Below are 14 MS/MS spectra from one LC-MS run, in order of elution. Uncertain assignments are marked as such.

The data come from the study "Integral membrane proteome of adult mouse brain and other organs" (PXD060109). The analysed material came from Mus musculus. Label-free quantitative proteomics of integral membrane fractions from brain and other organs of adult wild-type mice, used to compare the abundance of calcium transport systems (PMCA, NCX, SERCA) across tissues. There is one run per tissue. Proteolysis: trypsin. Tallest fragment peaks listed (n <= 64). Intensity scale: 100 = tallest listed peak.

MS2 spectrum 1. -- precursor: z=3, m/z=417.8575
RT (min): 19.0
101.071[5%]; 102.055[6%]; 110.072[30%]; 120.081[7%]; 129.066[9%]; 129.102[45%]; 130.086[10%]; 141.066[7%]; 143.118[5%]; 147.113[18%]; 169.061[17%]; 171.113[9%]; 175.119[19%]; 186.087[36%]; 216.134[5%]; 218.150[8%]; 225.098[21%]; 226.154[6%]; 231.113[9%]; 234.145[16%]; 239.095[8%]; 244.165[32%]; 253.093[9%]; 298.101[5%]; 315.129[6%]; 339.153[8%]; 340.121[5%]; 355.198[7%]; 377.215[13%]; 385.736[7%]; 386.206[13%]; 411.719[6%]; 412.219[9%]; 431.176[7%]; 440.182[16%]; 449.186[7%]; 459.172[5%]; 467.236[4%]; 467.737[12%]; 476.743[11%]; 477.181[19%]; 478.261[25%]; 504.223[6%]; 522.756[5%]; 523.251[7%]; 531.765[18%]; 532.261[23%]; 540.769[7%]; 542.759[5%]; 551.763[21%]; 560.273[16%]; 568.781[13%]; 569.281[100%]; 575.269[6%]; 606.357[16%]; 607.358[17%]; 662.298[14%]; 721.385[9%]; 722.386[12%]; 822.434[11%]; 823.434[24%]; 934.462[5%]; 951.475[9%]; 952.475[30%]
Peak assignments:
147.11 → y1
244.17 → y2
575.27 → y5
662.30 → y6
253.09 → b2
340.12 → b3
477.18 → b4
239.10 → b4++
339.15 → b6++
440.18 → b8++
129.10 → y1-H2O
130.09 → y1-NH3
226.15 → y2-H2O
355.20 → y3-H2O
459.17 → b4-H2O
431.18 → b8-H2O++
225.10 → a2
449.19 → a4
102.06 → imm E
110.07 → imm H
First choice: HDSHLSSDEPK 0.99
Chemical formula: C51H78N16O21
Theoretical neutral mass: 1250.5527 Da
Protein match: Excitatory amino acid transporter 2 (Slc1a2, P43006)
Order taken from the database: H1-D2, S7-D8

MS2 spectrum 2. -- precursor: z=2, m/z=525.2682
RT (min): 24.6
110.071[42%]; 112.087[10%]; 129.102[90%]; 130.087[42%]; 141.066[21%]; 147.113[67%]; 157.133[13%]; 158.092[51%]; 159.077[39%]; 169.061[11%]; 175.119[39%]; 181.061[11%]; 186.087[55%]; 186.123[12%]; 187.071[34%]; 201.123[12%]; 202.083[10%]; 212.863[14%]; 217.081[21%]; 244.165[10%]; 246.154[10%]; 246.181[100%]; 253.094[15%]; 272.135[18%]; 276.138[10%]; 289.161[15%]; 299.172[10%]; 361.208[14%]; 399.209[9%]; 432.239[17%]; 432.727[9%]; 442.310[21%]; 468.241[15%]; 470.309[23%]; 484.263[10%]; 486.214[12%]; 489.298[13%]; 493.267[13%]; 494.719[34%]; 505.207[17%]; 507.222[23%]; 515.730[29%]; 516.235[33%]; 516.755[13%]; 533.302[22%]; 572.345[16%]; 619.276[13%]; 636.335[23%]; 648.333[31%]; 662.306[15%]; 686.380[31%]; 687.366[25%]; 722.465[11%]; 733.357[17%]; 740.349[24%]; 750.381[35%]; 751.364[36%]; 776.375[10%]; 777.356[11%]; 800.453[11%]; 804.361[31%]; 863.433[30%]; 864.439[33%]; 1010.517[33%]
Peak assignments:
147.11 → y1
246.18 → y2
361.21 → y3
489.30 → y4
636.34 → y5
751.36 → y6
864.44 → y7
432.73 → y7++
468.24 → y8++
186.09 → b2
299.17 → b3
804.36 → b7
129.10 → y1-H2O
130.09 → y1-NH3
687.37 → y6-CH4SO
733.36 → y6-H2O
800.45 → y7-CH4SO
169.06 → b2-NH3
158.09 → a2
493.27 → parent-CH4SO++
516.76 → parent-NH3++
First choice: NAIN(+0.98)M(+15.99)KDVK 0.99
Chemical formula: C43H76N12O16S
Theoretical neutral mass: 1048.5223 Da
Protein match: Synaptotagmin-1 (Syt1, P46096)
Order taken from the database: none

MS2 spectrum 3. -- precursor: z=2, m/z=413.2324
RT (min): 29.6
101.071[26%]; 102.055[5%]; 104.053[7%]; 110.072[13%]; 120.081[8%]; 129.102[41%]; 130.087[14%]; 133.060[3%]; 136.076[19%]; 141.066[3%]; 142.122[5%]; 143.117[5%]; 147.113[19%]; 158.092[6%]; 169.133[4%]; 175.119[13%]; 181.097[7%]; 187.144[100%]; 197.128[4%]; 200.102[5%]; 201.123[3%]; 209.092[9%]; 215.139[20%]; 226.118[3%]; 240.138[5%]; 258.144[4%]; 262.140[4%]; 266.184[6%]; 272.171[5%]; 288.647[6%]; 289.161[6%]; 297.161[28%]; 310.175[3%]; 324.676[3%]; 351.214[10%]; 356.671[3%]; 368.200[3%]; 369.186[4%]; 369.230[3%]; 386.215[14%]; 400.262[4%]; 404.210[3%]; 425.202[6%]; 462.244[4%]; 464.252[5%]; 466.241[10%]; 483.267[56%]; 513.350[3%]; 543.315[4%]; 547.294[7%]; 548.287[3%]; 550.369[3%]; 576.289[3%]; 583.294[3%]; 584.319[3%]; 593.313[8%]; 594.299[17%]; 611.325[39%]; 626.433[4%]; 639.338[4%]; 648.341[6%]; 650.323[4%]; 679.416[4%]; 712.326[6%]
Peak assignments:
133.06 → y1
289.16 → y2
386.22 → y3
483.27 → y4
611.33 → y5
215.14 → b2
368.20 → y3-H2O
369.19 → y3-NH3
466.24 → y4-NH3
594.30 → y5-NH3
197.13 → b2-H2O
187.14 → a2
226.12 → int. QP
351.21 → int. PPR
101.07 → imm Q
First choice: TIQPPRN 0.99
Chemical formula: C35H60N12O11
Theoretical neutral mass: 824.4505 Da
Protein match: Leukocyte surface antigen CD47 (Cd47, Q61735)
Order taken from the database: T1-I2

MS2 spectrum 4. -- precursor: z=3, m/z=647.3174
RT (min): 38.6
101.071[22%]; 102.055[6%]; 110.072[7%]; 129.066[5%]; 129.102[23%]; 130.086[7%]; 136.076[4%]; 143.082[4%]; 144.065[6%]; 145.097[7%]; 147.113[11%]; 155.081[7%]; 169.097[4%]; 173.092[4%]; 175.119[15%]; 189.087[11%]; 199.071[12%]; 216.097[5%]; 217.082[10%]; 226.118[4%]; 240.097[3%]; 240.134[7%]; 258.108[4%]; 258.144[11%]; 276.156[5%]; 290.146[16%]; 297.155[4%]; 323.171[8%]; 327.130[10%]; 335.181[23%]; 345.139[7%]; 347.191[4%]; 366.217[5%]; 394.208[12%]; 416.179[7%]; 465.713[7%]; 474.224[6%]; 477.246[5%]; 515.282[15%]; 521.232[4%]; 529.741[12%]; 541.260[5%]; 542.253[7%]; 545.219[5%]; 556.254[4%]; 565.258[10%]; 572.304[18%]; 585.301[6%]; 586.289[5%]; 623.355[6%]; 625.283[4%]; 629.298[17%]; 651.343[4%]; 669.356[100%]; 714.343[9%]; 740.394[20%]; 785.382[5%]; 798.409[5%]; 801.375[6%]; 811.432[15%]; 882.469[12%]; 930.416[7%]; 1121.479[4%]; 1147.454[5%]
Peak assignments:
147.11 → y1
276.16 → y2
347.19 → y3
515.28 → y5
258.14 → y5++
572.30 → y6
669.36 → y7
335.18 → y7++
740.39 → y8
811.43 → y9
882.47 → y10
798.41 → y16++
217.08 → b2
345.14 → b3
416.18 → b4
545.22 → b5
801.38 → b7
930.42 → b8
465.71 → b8++
529.74 → b9++
565.26 → b10++
129.10 → y1-H2O
130.09 → y1-NH3
651.34 → y7-H2O
199.07 → b2-H2O
327.13 → b3-H2O
521.23 → b9-NH3++
556.25 → b10-H2O++
189.09 → a2
143.08 → int. AA
155.08 → int. PG
169.10 → int. AP
226.12 → int. APG
240.10 → int. QE-H2O
240.13 → int. AAP
258.11 → int. QE
297.16 → int. AAPG
323.17 → int. APGP
394.21 → int. PGPAA
101.07 → imm Q
102.06 → imm E
First choice: DTQAEKQEQAAAPGPAAT(+27.99)K 0.90
Chemical formula: C80H130N24O32
Theoretical neutral mass: 1938.9283 Da
Protein match: Cell cycle exit and neuronal differentiation protein 1 (Cend1, Q9JKC6)
Order taken from the database: D1-T2, K6-Q7, P15-A16

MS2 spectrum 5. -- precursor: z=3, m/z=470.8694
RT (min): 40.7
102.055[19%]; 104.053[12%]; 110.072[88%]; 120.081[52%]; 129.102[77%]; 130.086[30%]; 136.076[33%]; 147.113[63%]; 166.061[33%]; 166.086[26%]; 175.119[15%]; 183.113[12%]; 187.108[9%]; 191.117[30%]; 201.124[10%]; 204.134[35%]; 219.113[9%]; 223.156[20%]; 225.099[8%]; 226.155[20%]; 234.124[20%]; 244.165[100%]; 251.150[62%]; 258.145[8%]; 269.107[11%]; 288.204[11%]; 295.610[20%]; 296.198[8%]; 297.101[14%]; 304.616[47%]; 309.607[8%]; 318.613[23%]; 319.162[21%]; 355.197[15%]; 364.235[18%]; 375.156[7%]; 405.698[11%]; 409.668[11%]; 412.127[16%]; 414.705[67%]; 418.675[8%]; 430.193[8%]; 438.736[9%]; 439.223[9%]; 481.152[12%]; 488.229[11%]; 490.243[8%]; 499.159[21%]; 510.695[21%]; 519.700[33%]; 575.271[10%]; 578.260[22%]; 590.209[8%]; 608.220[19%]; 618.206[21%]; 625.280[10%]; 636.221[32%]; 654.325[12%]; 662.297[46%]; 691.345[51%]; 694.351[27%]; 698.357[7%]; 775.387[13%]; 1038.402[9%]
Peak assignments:
147.11 → y1
244.17 → y2
187.11 → y3++
488.23 → y4
575.27 → y5
662.30 → y6
775.39 → y7
297.10 → b2
412.13 → b3
499.16 → b4
636.22 → b5
318.61 → b5++
375.16 → b6++
418.68 → b7++
1038.40 → b9
519.70 → b9++
129.10 → y1-H2O
130.09 → y1-NH3
226.16 → y2-H2O
355.20 → y3-H2O
481.15 → b4-H2O
618.21 → b5-H2O
309.61 → b5-H2O++
409.67 → b7-H2O++
510.70 → b9-H2O++
269.11 → a2
608.22 → a5
183.11 → int. LS-H2O
201.12 → int. LS
223.16 → int. HL-CO
225.10 → int. SH
251.15 → int. HL
102.06 → imm E
104.05 → imm M
110.07 → imm H
First choice: (+27.99)-MHDSHLSSDEPK 0.85
Chemical formula: C57H87N17O23S
Theoretical neutral mass: 1409.5881 Da
Protein match: Excitatory amino acid transporter 2 (Slc1a2, P43006)
Order taken from the database: M1-H2

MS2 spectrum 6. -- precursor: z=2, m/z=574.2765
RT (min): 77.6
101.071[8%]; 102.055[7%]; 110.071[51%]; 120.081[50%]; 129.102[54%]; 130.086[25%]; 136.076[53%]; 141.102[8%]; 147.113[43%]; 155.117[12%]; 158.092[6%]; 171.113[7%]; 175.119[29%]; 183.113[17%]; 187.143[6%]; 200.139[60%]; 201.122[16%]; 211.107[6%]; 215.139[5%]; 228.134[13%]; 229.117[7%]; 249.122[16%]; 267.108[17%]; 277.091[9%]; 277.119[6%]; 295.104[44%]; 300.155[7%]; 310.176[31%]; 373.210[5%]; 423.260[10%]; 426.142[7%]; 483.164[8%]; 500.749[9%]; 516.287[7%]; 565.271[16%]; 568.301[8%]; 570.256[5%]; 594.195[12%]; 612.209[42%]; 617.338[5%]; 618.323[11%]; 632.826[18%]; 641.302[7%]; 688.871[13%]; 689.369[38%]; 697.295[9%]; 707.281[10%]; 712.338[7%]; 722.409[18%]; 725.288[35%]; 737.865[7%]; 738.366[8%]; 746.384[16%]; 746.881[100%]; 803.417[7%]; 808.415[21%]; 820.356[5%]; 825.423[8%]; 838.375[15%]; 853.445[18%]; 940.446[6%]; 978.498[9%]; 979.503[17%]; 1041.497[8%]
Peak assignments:
147.11 → y1
310.18 → y2
423.26 → y3
722.41 → y6
853.45 → y7
295.10 → b2
426.14 → b3
483.16 → b4
612.21 → b5
725.29 → b6
838.38 → b7
129.10 → y1-H2O
130.09 → y1-NH3
277.09 → b2-H2O
594.20 → b5-H2O
707.28 → b6-H2O
820.36 → b7-H2O
267.11 → a2
697.30 → a6
565.27 → parent-H2O++
300.16 → int. GEI
102.06 → imm E
110.07 → imm H
136.08 → imm Y
First choice: (+27.99)-EHMGEILYK 0.70

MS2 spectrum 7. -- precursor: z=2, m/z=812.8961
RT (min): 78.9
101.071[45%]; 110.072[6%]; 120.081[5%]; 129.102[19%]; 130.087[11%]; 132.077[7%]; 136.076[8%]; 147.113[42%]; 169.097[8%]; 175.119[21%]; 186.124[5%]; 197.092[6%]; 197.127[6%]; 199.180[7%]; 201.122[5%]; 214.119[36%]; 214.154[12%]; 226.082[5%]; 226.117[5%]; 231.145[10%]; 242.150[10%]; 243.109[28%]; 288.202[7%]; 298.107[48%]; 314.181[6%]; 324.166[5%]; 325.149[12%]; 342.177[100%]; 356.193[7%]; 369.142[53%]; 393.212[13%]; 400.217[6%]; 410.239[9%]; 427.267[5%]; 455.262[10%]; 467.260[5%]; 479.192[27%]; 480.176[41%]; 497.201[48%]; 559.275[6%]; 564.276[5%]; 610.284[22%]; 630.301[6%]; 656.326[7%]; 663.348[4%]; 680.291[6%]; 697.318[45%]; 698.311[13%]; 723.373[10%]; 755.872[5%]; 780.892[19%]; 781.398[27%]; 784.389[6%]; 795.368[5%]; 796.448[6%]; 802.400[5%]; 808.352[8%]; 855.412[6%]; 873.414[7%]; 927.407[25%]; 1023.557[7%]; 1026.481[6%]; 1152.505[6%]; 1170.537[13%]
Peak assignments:
147.11 → y1
298.11 → y2
369.14 → y3
497.20 → y4
610.28 → y5
697.32 → y6
927.41 → y8
1026.48 → y9
1170.54 → y11
214.12 → b2
342.18 → b3
455.26 → b4
129.10 → y1-H2O
130.09 → y1-NH3
479.19 → y4-H2O
480.18 → y4-NH3
680.29 → y6-NH3
808.35 → y7-H2O
197.09 → b2-NH3
324.17 → b3-H2O
325.15 → b3-NH3
186.12 → a2
314.18 → a3
427.27 → a4
201.12 → int. VT
214.15 → int. QI-CO
242.15 → int. QI
243.11 → int. NQ
356.19 → int. NQI
400.22 → int. SLQA
101.07 → imm Q
First choice: VNQIGSVTESLQAC(+47.98)K 0.80; VNQIGSVTESIQAC(+47.98)K 0.10
I/L variants: identical fragment masses.

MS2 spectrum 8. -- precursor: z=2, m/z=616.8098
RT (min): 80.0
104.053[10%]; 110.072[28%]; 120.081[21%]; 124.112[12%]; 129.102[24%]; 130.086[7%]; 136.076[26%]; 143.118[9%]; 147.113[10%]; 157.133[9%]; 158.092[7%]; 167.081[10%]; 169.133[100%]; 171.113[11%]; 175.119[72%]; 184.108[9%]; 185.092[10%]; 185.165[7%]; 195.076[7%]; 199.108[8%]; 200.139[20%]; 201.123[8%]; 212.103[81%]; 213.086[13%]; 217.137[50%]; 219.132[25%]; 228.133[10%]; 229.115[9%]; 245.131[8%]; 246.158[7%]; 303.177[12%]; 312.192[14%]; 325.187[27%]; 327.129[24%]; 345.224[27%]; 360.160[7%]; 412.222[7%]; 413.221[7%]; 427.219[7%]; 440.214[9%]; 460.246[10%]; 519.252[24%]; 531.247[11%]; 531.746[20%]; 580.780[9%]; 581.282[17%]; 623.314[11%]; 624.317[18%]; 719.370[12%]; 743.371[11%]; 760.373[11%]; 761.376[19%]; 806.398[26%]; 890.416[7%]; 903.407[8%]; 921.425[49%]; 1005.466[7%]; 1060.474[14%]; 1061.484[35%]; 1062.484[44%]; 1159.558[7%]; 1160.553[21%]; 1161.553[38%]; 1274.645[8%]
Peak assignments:
175.12 → y1
303.18 → y2
519.25 → y4
719.37 → y6
806.40 → y7
921.43 → y8
199.11 → b2
312.19 → b3
427.22 → b4
158.09 → y1-NH3
171.11 → a2
First choice: (+27.99)-GIIDSTVSEQR 0.85
Chemical formula: C50H85N15O21
Theoretical neutral mass: 1231.6044 Da
Protein match: Plasma membrane calcium-transporting ATPase 1 (Atp2b1, G5E829)
Order taken from the database: G1-I2, T6-V7, S8-E9

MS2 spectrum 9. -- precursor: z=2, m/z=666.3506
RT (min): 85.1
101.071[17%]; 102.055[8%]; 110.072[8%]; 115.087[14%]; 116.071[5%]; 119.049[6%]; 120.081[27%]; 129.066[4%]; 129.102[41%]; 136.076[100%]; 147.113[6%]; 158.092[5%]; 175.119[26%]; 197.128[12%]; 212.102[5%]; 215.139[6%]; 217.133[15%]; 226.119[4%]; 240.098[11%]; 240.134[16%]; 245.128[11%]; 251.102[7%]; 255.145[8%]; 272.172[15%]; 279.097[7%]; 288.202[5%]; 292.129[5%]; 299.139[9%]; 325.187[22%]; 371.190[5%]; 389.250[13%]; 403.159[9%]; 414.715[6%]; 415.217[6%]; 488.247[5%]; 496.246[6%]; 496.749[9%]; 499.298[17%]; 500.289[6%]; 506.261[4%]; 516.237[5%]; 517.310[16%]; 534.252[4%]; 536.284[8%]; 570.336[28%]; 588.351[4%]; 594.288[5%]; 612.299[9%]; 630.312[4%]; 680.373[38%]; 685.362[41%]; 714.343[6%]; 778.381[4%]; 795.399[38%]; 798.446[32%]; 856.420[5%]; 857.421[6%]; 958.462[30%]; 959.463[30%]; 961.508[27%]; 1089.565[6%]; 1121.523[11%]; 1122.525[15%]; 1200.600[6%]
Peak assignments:
175.12 → y1
272.17 → y2
499.30 → y5
570.34 → y6
685.36 → y7
798.45 → y8
961.51 → y9
1089.57 → y10
371.19 → b3
534.25 → b4
158.09 → y1-NH3
255.15 → y2-NH3
536.28 → y10-H2O++
630.31 → b5-NH3
215.14 → a2
506.26 → a4
325.19 → int. GGIP
101.07 → imm Q
136.08 → imm Y
First choice: (+27.99)-ITQYLDAGGIPR 0.65; IT(+27.99)QYLDAGGIPR 0.15
Same sequence; the site is what is uncertain.
Protein match: Calcium/calmodulin-dependent protein kinase type II subunit alpha (Camk2a, P11798)

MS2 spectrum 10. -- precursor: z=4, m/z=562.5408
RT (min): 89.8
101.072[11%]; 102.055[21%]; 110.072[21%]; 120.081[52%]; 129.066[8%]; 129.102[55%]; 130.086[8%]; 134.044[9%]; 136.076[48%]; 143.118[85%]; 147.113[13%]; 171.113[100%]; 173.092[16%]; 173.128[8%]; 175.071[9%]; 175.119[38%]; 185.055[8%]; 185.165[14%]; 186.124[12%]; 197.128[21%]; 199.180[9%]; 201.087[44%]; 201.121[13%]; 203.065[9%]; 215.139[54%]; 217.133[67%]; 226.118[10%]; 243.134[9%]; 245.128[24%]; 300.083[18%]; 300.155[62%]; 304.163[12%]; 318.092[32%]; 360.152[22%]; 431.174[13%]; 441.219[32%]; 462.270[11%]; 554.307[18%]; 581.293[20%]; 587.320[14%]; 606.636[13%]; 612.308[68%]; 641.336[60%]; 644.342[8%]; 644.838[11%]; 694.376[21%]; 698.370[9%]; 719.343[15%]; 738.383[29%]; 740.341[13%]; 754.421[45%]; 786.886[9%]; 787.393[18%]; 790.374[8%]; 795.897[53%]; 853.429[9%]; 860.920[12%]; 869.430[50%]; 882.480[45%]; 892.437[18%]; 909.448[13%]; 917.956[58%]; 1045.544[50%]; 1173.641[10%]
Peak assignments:
175.12 → y1
304.16 → y2
441.22 → y3
554.31 → y4
641.34 → y5
754.42 → y6
882.48 → y7
1045.54 → y8
1173.64 → y9
587.32 → y9++
644.34 → y10++
738.38 → y12++
795.90 → y13++
869.43 → y14++
917.96 → y15++
612.31 → y15+++
171.11 → b2
300.16 → b3
786.89 → y13-H2O++
860.92 → y14-NH3++
909.45 → y15-NH3++
143.12 → a2
173.09 → int. AE-CO
175.07 → int. N(+0.98)S-CO
185.06 → int. N(+0.98)S-H2O
201.09 → int. AE
203.07 → int. N(+0.98)S
215.14 → int. EI-CO
217.13 → int. PF-CO
243.13 → int. EI
245.13 → int. PF
360.15 → int. PFN(+0.98)
101.07 → imm Q
102.06 → imm E
110.07 → imm H
120.08 → imm F
136.08 → imm Y
644.84 → y10++ 13C
First choice: VAEIPFN(+0.98)STNKYQLSIHER 0.95
Chemical formula: C100H155N27O32
Theoretical neutral mass: 2246.1331 Da
Protein match: Sodium/potassium-transporting ATPase subunit alpha-2 (Atp1a2, Q6PIE5)
Order taken from the database: V1-A2, S8-T9

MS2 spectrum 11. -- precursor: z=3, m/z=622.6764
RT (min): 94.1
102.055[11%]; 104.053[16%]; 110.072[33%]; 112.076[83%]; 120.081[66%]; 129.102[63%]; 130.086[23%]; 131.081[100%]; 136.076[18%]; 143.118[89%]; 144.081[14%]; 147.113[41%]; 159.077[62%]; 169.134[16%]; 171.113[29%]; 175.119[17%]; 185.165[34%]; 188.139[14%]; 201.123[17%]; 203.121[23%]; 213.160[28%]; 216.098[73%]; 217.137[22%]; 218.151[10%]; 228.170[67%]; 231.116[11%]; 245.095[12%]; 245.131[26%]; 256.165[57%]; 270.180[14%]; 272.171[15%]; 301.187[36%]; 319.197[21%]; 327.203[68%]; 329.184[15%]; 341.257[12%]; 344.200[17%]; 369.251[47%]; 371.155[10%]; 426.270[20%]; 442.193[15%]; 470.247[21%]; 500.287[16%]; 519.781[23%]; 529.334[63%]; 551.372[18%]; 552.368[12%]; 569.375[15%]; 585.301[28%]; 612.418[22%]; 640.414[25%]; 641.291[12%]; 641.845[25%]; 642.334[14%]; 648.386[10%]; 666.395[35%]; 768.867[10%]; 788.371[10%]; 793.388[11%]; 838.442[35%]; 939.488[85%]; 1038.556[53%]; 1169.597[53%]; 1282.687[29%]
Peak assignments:
147.11 → y1
218.15 → y2
319.20 → y3
529.33 → y5
666.40 → y6
838.44 → y8
939.49 → y9
470.25 → y9++
1038.56 → y10
519.78 → y10++
1169.60 → y11
585.30 → y11++
1282.69 → y12
641.85 → y12++
159.08 → b2
216.10 → b3
329.18 → b4
129.10 → y1-H2O
130.09 → y1-NH3
201.12 → y2-NH3
301.19 → y3-H2O
256.17 → y5-H2O++
648.39 → y6-H2O
131.08 → a2
143.12 → int. GI-CO
171.11 → int. GI
185.17 → int. VI-CO
203.12 → int. MV-CO
213.16 → int. VI
217.14 → int. IM-CO
231.12 → int. MV
245.13 → int. IM
270.18 → int. IK(+27.99)
327.20 → int. GIK(+27.99)
344.20 → int. VIM
369.25 → int. IK(+27.99)V
426.27 → int. GIK(+27.99)V
500.29 → int. K(+27.99)VIM
104.05 → imm M
110.07 → imm H
First choice: SAGIK(+27.99)VIMVTGDHPITAK 0.90
Chemical formula: C82H140N22O25S
Theoretical neutral mass: 1865.0081 Da
Order taken from the database: S1-A2, K5-V6, G11-D12, P14-I15

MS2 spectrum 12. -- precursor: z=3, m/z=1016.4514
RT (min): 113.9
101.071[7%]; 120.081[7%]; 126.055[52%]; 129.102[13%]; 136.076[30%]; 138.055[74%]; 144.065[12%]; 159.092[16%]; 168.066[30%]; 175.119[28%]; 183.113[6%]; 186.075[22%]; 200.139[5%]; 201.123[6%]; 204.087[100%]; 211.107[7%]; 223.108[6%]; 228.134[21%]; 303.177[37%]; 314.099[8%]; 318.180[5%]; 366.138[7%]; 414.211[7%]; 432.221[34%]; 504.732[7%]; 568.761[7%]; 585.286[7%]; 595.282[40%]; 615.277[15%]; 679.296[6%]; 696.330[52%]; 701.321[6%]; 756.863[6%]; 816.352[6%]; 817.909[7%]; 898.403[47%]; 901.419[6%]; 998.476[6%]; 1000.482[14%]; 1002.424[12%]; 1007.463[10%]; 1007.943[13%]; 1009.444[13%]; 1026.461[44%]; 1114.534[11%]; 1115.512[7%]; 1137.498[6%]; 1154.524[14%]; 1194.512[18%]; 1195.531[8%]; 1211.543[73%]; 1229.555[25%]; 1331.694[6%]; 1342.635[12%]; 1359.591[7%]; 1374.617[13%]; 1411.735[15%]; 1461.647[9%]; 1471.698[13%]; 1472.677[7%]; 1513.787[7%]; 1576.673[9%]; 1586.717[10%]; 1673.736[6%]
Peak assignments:
175.12 → y1
303.18 → y2
432.22 → y3
595.28 → y4
696.33 → y5
898.40 → y6
1026.46 → y7
1154.52 → y8
1211.54 → y9
1374.62 → y10
1461.65 → y11
1576.67 → y12
228.13 → b2
414.21 → b3
901.42 → b7
1000.48 → b8
1114.53 → b9
1229.56 → b10
615.28 → b10++
1342.64 → b11
1471.70 → b12
1586.72 → b13
1673.74 → b14
679.30 → y5-NH3
1009.44 → y7-NH3
504.73 → y7-H2O++
1137.50 → y8-NH3
568.76 → y8-H2O++
1194.51 → y9-NH3
211.11 → b2-NH3
1002.42 → b17-H2O++
200.14 → a2
183.11 → int. TV-H2O
201.12 → int. TV
101.07 → imm Q
136.08 → imm Y
159.09 → imm W
First choice: LNWDDRTVNDLEDSYGQQW(+15.99)TYEQR 0.90
Chemical formula: C131H187N37O48
Theoretical neutral mass: 3046.3329 Da
Protein match: Sodium/potassium-transporting ATPase subunit alpha-3 (Atp1a3, Q6PIC6)
Order taken from the database: L1-N2, D4-T7

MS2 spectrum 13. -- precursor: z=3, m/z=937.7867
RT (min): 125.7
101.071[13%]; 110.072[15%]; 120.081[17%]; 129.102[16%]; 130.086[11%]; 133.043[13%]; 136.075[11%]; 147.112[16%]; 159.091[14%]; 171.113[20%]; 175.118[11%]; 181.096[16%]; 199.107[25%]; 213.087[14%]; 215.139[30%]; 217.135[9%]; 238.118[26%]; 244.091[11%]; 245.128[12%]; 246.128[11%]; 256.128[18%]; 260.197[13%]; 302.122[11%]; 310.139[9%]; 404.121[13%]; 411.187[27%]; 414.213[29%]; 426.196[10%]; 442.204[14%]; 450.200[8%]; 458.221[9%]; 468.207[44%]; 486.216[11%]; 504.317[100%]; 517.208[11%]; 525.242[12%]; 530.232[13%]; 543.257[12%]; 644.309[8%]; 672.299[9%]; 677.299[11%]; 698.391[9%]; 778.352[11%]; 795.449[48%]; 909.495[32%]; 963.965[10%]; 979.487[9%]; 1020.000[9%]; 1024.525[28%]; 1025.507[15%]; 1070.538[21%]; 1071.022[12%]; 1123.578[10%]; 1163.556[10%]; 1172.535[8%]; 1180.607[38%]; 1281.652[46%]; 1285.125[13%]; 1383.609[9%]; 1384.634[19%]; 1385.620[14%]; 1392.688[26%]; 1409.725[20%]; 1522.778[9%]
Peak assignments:
147.11 → y1
260.20 → y2
504.32 → y4
698.39 → y6
795.45 → y7
909.50 → y8
1024.53 → y9
1123.58 → y10
1180.61 → y11
1281.65 → y12
1409.73 → y13
1522.78 → y14
1020.00 → y18++
1070.54 → y19++
1163.56 → y20++
486.22 → b5
672.30 → b6
129.10 → y1-H2O
130.09 → y1-NH3
1392.69 → y13-NH3
213.09 → b2-H2O
310.14 → b3-H2O
411.19 → b4-H2O
468.21 → b5-H2O
1384.63 → b12-H2O
1385.62 → b12-NH3
458.22 → a5
171.11 → int. TP-CO
181.10 → int. TP-H2O
199.11 → int. TP
215.14 → int. TL
217.14 → int. PF-CO
238.12 → int. PTG-H2O
244.09 → int. DQ
245.13 → int. PF
256.13 → int. PTG
404.12 → int. DQC(+57.02)
426.20 → int. VDNP
442.20 → int. PTGW
517.21 → int. LDQC(+57.02)
543.26 → int. PTGWT
101.07 → imm Q
110.07 → imm H
120.08 → imm F
133.04 → imm C(cam)
159.09 → imm W
First choice: (+27.99)-TTPTGWTLDQC(+57.02)IQTGVDNPGHPFIK 0.85
Chemical formula: C124H187N33O40S
Theoretical neutral mass: 2810.3334 Da
Protein match: Creatine kinase U-type, mitochondrial (Ckmt1, P30275)
Order taken from the database: T1-G5, L8-C11, G20-H21, P22-F23

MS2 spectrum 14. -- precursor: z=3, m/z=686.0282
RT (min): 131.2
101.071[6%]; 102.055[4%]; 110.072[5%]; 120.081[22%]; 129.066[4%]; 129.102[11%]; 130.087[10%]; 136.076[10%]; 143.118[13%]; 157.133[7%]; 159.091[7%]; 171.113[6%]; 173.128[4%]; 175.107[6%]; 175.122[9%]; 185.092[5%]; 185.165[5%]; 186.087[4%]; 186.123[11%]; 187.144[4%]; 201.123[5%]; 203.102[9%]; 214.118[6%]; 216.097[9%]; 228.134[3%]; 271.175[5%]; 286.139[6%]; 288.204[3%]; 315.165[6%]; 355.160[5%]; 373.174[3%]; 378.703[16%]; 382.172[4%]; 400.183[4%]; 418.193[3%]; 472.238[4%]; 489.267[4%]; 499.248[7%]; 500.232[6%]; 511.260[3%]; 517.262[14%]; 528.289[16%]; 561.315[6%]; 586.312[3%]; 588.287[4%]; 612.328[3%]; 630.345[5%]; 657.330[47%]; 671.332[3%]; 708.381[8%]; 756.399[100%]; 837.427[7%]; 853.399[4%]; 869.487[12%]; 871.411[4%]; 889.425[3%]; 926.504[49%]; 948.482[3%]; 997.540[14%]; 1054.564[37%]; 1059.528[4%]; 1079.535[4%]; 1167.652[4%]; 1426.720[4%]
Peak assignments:
175.12 → y1
528.29 → y4
657.33 → y5
756.40 → y6
378.70 → y6++
869.49 → y7
926.50 → y8
997.54 → y9
1054.56 → y10
1167.65 → y11
1426.72 → y14
203.10 → b2
418.19 → b4
517.26 → b5
630.35 → b6
889.43 → b9
1059.53 → b11
511.26 → y4-NH3
185.09 → b2-H2O
286.14 → b3-H2O
400.18 → b4-H2O
499.25 → b5-H2O
500.23 → b5-NH3
612.33 → b6-H2O
871.41 → b9-H2O
175.11 → a2
489.27 → a5
101.07 → int. GA-CO
129.07 → int. GA
143.12 → int. LG-CO
171.11 → int. LG
173.13 → int. SL-CO
186.09 → int. GAG
186.12 → int. NV-CO
201.12 → int. SL
214.12 → int. NV
216.10 → int. TN
315.17 → int. TNV
373.17 → int. LGDS
382.17 → int. VEH(+15.99)
102.06 → imm E
110.07 → imm H
First choice: TTTNVLGDSLGAGIVEH(+15.99)LSR 0.70